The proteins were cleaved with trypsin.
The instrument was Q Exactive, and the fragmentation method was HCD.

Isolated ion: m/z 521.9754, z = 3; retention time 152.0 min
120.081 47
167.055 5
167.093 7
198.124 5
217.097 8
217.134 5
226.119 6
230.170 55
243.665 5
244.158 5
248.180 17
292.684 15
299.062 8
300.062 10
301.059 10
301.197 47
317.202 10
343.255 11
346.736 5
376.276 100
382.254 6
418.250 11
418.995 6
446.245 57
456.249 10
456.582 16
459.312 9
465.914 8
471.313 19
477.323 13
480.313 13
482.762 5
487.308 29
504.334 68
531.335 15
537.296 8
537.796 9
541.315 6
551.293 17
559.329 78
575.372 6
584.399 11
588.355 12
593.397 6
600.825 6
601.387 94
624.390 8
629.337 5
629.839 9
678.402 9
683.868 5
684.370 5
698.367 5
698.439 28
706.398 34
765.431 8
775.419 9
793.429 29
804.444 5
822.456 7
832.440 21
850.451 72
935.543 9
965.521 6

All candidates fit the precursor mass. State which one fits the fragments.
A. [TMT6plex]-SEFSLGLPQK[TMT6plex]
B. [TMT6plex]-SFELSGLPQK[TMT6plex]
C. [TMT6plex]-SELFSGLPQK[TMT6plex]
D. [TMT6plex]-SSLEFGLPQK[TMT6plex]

Select C ([TMT6plex]-SELFSGLPQK[TMT6plex]).

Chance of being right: 99%
Labelled peaks: 376.276 = y1 | 601.387 = y3 | 559.329 = b3 | 850.451 = b6 | 504.334 = y2 | 446.245 = b2 | 230.170 = cleaved tag | 120.081 = immonium F | 301.197 = y3^2+ | 706.398 = b4 | 793.429 = b5 | 487.308 = y2-NH3 | 832.440 = b6-H2O | 292.684 = y3-NH3^2+ | 531.335 = a3 | 418.250 = a2 | 317.202 = b1 | 775.419 = b5-H2O | 678.402 = a4 | 765.431 = a5 | 822.456 = a6 | 226.119 = int. PQ | 541.315 = b3-H2O | 244.158 = y2-NH3^2+ | 198.124 = int. PQ-CO